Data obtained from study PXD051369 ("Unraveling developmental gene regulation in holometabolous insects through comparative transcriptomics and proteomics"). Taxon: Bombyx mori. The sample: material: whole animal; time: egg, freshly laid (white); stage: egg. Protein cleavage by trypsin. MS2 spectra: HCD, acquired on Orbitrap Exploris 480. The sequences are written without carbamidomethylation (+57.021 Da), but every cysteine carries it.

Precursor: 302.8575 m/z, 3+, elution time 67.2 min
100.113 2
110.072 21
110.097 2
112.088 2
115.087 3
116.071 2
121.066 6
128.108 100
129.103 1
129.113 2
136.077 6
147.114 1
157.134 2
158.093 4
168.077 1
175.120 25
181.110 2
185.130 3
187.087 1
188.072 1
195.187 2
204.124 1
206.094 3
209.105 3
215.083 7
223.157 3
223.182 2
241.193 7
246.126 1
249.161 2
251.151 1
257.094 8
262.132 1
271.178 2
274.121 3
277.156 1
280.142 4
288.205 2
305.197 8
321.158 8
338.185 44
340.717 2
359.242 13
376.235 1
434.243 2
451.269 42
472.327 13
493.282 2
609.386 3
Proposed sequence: (+42.01)-LAAHIALR
P(correct): 85%
Lower-ranked matches: another sequence or form (15%)
PTMs: acetylation on the N-terminus | Chemical formula: C41H71N13O10 | Theoretical neutral mass: 905.5447 Da | Mass error: +6.6 ppm | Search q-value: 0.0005 | Protein: LRP16 protein (732954, Q1HPZ5) | Residues: 229-236 | Organism: Bombyx mori | Observed mass: 905.551 Da | Residues whose order the peaks leave open: none
Fragment ions:
175.120	y1
288.205	y2
359.242	y3
472.327	y4
609.386	y5
305.197	y5^2
340.717	y6^2
376.235	y7^2
158.093	y1-NH3
271.178	y2-NH3
128.108	a1
157.134	IA-CO internal
181.110	AH-CO internal
185.130	IA internal
209.105	AH internal
223.157	HI-CO internal
251.151	HI internal
280.142	AAH internal
110.072	immonium H
112.088	immonium R-NH3
129.113	immonium R